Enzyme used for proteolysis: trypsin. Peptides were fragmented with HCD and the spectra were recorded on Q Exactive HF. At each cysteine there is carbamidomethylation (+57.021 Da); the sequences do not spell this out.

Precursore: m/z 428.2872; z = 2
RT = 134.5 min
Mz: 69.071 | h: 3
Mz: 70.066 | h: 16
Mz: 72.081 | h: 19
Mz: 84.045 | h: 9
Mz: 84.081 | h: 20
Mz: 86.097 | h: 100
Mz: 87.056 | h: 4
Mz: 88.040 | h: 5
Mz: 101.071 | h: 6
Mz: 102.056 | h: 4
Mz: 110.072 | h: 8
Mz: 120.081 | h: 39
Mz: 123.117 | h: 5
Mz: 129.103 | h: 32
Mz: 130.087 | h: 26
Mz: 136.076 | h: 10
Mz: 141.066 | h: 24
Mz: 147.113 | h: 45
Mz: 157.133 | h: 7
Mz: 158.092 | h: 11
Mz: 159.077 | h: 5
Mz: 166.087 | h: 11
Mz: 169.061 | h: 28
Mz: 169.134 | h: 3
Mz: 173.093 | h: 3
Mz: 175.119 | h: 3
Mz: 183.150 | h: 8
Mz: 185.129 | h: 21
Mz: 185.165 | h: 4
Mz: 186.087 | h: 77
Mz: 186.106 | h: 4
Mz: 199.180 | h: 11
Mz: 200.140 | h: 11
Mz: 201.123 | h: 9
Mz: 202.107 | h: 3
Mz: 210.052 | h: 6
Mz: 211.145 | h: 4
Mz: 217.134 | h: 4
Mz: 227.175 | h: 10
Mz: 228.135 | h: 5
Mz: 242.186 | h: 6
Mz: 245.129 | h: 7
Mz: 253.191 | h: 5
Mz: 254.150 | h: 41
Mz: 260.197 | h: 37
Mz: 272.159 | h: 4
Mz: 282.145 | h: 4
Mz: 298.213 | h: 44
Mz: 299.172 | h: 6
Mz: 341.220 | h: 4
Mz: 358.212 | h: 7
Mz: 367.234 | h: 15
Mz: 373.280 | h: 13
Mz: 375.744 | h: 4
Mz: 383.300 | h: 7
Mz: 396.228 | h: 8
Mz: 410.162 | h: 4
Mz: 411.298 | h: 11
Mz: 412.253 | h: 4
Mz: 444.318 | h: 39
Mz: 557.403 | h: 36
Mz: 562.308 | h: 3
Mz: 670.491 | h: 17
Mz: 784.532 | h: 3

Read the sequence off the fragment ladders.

Precursor at m/z 428.2872 and 2+, hence neutral mass 854.560 Da.

Take water plus a proton (19.018) as the start and read the y series from the C-terminus:
y1 147.113: +128.095 = K
y2 260.197: +113.084 = L/I
y3 373.280: +113.083 = L/I
y4 444.318: +71.038 = A
y5 557.403: +113.085 = L/I
y6 670.491: +113.088 = L/I
y7 784.532: +114.041 = N
Whole peptide (MH+) minus the last y ion: 71.04 = A

We read the b series from the N-terminus, starting from a proton (1.007):
b2 186.087: +185.080 = a gap (could be A + N, or G + Q, in either order)
b3 299.172: +113.085 = L/I
b4 412.253: +113.081 = L/I

ANILALLK matches; calculated mass 854.559 Da. The masses do not tell L from I, so that choice is not read from the ladders.

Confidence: 0.99
Fragment ions: 147.113 y1 +K, 260.197 y2 +L, 373.280 y3 +L, 444.318 y4 +A, 557.403 y5 +L, 670.491 y6 +I, 784.532 y7 +N, 186.087 b2 +AN, 299.172 b3 +I, 412.253 b4 +L, 129.103 y1-H2O, 130.087 y1-NH3, 242.186 y2-H2O, 169.061 b2-NH3, 282.145 b3-NH3, 158.092 a2, 157.133 int. LA-CO, 185.129 int. LA, 199.180 int. IL-CO, 200.140 int. NI-CO, 227.175 int. IL, 228.135 int. NI, 298.213 int. ILA, 341.220 int. NIL, 411.298 int. ILAL, 84.081 Imm-K-NH3, 86.097 Imm-L/I, 87.056 Imm-N